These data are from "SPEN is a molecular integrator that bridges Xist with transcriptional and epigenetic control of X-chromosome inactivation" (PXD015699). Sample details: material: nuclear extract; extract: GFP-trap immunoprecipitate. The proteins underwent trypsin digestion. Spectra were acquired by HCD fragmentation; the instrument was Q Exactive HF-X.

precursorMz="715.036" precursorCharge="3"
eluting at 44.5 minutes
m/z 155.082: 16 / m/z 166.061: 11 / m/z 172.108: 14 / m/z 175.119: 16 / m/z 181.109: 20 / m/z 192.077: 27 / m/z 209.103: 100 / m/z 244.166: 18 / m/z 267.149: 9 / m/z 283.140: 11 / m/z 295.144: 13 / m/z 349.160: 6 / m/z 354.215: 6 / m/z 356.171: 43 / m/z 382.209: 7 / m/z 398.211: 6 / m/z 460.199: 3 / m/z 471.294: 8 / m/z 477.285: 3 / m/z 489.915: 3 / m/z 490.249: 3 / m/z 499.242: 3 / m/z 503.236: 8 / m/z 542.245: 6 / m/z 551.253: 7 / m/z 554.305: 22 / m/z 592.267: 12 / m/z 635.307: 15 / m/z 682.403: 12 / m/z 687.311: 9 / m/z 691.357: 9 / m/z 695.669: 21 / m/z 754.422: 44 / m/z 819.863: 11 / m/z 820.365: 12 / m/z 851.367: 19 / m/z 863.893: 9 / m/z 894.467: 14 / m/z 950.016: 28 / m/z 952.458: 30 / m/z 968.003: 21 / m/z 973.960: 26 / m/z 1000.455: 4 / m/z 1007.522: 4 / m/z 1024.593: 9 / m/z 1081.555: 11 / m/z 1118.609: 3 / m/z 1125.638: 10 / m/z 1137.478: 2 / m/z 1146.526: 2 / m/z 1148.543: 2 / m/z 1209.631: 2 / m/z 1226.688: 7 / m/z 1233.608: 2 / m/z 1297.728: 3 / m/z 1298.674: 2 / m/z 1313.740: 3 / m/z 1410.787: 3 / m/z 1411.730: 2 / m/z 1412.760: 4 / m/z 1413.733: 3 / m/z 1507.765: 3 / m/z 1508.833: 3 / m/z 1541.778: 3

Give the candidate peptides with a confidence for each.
{"AHFFVEDATTASALKGVNHK": "almost certain"}

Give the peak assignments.
181.109 = a2, 209.103 = b2, 267.149 = y2-NH3, 356.171 = b3, 398.211 = y3, 477.285 = y9++, 503.236 = b4, 551.253 = b10-H2O++, 554.305 = y5, 682.403 = y6, 691.357 = y19+++, 894.467 = y17++, 968.003 = y18++, 1000.455 = b9-H2O, 1024.593 = y10, 1125.638 = y11, 1226.688 = y12, 1297.728 = y13, 1412.760 = y14, 1541.778 = y15